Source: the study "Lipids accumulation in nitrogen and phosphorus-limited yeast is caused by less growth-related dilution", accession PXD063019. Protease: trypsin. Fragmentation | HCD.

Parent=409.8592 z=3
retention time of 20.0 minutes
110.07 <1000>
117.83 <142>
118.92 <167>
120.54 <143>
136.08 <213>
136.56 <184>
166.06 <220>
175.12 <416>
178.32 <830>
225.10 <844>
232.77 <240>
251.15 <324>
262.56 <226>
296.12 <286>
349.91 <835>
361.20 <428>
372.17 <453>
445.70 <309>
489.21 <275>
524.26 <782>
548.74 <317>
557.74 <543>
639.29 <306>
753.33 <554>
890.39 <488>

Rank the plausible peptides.
IHSHNDYWR
Posterior probability: 99%
Alternatives: n/a

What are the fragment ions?
- 110.07: Imm-H
- 225.10: internal HS
- 524.26: y3
- 753.33: y5
- 557.74: y8^2
- 890.39: y6
- 372.17: y8^3
- 361.20: y2
- 175.12: y1
- 251.15: b2
- 548.74: y8-H2O^2
- 445.70: y6^2
- 639.29: y4
- 489.21: y7^2
- 136.08: Imm-Y